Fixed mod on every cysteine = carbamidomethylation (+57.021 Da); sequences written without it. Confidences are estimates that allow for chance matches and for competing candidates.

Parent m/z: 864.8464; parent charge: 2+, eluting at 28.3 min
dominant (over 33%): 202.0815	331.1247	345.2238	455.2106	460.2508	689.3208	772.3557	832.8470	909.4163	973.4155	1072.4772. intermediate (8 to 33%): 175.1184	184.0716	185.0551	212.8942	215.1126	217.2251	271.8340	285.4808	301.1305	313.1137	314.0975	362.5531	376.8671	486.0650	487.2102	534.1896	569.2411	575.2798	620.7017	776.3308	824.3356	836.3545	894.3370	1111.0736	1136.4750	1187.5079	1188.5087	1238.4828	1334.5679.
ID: NSEFDYHM(+15.99)NDDLGR
How sure: confident, 99%
Runners-up: none
Modifications: oxidation on M8 | Calculated mass: 1727.6846 Da | Explained intensity: 79% | Backbone bonds with an ion: 10 of 13 | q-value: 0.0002 | From protein: 4Fe-4S ferredoxin, iron-sulfur binding domain protein (Fjoh_1635, A5FJF2) | Protein positions: 904-917 | Species: Flavobacterium johnsoniae | Observed mass: 1727.678 Da | Residues the ladder does not order: N1-S2, F4-D5, L12-G13
Assignments: y1 (175.1184); b2-H2O (184.0716); b2-NH3 (185.0551); b2 (202.0815); y2-NH3 (215.1126); YH internal (301.1305); b3-H2O (313.1137); b3-NH3 (314.0975); b3 (331.1247); y3 (345.2238); y8-CH4SO++ (455.2106); y4 (460.2508); y8++ (487.2102); y5 (575.2798); y6 (689.3208); y7-CH4SO (772.3557); precursor-CH4SO++ (832.8470); y7 (836.3545); y8-CH4SO (909.4163); y8 (973.4155); y9-CH4SO (1072.4772); y9 (1136.4750); y10-CH4SO (1187.5079); y10-CH4SO isotope (1188.5087); y11-CH4SO (1334.5679)

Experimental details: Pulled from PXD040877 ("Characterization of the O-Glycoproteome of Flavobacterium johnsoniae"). The sample derives from Flavobacterium johnsoniae UW101. Sample conditions: strain: UW101; extract: SDS-PAGE gel bands, trypsin digest. The sample was digested using trypsin. What were the spectra measured on? Orbitrap Fusion Lumos.